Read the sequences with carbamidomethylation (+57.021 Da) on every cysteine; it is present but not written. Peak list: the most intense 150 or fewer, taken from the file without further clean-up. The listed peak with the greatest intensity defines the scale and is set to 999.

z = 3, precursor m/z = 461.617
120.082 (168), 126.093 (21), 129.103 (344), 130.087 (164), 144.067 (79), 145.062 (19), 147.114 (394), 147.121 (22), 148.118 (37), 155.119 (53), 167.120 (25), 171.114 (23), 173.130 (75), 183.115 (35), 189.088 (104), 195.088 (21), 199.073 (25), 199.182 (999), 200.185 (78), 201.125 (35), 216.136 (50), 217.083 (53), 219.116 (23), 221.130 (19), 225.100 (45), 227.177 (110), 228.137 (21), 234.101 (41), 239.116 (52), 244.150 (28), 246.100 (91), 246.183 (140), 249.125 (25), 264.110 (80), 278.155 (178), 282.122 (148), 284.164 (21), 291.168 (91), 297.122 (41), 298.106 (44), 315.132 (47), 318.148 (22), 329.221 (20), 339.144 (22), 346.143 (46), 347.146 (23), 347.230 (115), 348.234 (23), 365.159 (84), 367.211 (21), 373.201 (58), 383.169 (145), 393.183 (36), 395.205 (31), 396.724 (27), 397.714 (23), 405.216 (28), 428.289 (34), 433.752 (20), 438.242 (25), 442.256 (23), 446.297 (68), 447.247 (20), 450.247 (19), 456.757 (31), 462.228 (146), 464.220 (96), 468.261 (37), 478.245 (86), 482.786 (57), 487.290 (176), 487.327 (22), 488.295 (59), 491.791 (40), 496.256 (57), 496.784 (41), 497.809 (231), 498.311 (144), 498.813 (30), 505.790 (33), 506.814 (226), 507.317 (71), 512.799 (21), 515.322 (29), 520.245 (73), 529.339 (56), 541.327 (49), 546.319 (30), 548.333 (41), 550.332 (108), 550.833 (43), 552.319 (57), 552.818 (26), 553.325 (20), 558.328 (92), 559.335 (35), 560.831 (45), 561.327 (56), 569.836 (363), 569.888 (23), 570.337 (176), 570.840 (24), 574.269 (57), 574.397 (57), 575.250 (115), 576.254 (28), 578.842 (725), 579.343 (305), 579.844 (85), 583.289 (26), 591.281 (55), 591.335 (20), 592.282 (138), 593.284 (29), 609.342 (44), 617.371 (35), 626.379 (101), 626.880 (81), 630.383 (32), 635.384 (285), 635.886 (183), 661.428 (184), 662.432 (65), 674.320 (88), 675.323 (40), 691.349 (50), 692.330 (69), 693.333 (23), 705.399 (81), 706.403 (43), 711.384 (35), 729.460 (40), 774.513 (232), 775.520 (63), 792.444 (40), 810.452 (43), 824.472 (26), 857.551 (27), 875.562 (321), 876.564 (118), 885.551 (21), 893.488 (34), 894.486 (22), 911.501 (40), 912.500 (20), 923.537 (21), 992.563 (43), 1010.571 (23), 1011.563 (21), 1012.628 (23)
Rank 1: LIGSHTISKVTVK - very strong
Mods: none
Chemical formula: C62H111N17O18
Monoisotopic mass: 1381.8293 Da
Intensity explained: 62%
Bond coverage: 12 of 12
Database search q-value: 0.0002
Precursor neutral mass: 1381.829 Da
Order not fixed by the main ion series: none
What each peak is: y1 (147.114) | y2 (246.183) | y3 (347.230) | y4 (446.297) | y5 (574.397) | y6 (661.428) | y7 (774.513) | y8 (875.562) | y9 (1012.628) | y9++ (506.814) | y10++ (550.332) | y11++ (578.842) | y12++ (635.384) | b2 (227.177) | b6 (609.342) | y1-H2O (129.103) | y1-NH3 (130.087) | y3-H2O (329.221) | y4-H2O (428.289) | y8-H2O (857.551) | y9-H2O++ (497.809) | y10-H2O++ (541.327) | y11-H2O++ (569.836) | y12-H2O++ (626.379) | a2 (199.182) | internal-GS (145.062) | internal-IG (171.114) | internal-IS-CO (173.130) | internal-IS-H2O (183.115) | internal-IS (201.125) | internal-SK (216.136) | internal-SH (225.100) | internal-HT (239.116) | internal-GSH-H2O (264.110) | internal-GSH (282.122) | internal-GSHT (383.169) | internal-IGSH (395.205) | y1 M+1 (148.118) | a2 M+1 (200.185) | y3 M+1 (348.234) | y9-H2O++ M+1 (498.311) | y9-H2O++ M+2 (498.813) | y9++ M+1 (507.317) | y10++ M+1 (550.833) | y11-H2O++ M+1 (570.337) | y11-H2O++ M+2 (570.840) | y11++ M+1 (579.343) | y11++ M+2 (579.844) | y12-H2O++ M+1 (626.880) | y12++ M+1 (635.886) | y6 M+1 (662.432) | y7 M+1 (775.520) | y8 M+1 (876.564)

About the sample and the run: The digestion used trypsin. Peptides were fragmented with HCD and the spectra were recorded on Orbitrap Exploris 480.